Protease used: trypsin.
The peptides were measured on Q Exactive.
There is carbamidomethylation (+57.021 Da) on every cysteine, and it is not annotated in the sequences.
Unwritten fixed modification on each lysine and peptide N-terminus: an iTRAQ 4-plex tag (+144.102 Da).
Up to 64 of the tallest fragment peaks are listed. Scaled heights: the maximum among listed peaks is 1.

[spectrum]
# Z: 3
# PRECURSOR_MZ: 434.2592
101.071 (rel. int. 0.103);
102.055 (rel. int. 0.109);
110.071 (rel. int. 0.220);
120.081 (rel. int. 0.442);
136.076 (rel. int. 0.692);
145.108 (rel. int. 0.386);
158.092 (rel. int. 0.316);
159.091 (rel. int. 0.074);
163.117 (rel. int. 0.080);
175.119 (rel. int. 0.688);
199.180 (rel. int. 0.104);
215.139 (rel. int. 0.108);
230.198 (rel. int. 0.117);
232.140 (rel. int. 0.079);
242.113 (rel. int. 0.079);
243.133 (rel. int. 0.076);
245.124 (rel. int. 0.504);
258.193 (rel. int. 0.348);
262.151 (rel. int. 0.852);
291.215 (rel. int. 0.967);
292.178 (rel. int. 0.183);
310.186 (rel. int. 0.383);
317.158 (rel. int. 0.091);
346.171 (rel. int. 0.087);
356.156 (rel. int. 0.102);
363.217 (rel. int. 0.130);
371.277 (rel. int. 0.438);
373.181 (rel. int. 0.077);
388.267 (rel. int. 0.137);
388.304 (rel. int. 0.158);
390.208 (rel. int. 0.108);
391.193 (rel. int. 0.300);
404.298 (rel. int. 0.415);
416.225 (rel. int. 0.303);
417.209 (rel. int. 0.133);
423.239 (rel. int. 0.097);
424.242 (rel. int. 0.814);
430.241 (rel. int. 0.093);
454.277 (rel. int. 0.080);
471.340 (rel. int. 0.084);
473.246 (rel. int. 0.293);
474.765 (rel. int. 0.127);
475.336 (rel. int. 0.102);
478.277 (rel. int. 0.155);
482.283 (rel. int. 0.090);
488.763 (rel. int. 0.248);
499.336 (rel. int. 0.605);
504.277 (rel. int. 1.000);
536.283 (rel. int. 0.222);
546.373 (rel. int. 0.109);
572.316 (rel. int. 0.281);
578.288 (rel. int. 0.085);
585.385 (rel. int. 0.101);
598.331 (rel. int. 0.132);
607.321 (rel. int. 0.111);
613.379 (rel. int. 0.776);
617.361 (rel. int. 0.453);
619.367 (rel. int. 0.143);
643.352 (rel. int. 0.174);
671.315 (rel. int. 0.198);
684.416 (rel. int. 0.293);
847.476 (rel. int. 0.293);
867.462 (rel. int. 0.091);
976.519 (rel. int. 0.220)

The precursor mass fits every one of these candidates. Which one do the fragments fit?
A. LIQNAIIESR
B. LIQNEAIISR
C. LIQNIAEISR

The answer is LIQNAIIESR, option A. A count of matched b and y ions gives 10 for A, 6 for B and 7 for C.

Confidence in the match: 0.99
Peak identities:
175.119 → y1
262.151 → y2
391.193 → y3
504.277 → y4
617.361 → y5
258.193 → b1
371.277 → b2
499.336 → b3
613.379 → b4
684.416 → b5
158.092 → y1-NH3
245.124 → y2-NH3
373.181 → y3-H2O
230.198 → a1
471.340 → a3
585.385 → a4
215.139 → int. IE-CO
243.133 → int. IE
101.071 → immonium Q
102.055 → immonium E
145.108 → tag ion